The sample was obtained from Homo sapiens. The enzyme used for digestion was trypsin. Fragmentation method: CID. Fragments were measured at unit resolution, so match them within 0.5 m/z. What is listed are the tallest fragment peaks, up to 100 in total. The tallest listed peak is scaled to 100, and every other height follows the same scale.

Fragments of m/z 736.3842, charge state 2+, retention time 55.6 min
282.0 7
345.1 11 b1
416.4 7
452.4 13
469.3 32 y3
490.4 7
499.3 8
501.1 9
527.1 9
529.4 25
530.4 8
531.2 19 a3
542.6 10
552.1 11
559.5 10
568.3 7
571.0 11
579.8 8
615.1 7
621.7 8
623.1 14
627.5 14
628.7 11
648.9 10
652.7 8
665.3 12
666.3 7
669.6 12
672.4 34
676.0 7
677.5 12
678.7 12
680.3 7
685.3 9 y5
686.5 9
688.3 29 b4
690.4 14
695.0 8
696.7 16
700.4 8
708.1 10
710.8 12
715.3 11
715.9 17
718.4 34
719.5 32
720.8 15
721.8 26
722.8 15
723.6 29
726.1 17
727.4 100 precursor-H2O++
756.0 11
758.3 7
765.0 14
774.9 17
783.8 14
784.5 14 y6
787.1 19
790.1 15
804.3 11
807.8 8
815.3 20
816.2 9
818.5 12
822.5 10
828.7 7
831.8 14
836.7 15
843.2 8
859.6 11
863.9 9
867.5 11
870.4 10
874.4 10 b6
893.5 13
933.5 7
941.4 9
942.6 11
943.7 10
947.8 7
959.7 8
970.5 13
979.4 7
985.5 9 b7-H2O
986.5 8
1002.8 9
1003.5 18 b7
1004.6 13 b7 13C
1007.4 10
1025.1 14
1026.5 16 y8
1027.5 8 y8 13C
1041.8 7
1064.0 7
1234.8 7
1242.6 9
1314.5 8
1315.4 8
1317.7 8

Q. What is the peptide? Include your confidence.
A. (+229.16)-DTLEVSEFFR (secure, 99%)

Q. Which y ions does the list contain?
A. y3, y5, y6 and y8.

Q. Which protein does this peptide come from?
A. Inositol-trisphosphate 3-kinase A (ITPKA, P23677), residues 382 to 391.

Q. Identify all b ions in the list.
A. b1, b4, b6 and b7.

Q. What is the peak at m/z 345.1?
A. The ion b1 gives the peak at m/z 345.1; it corresponds to the first residue (D), charge 1+.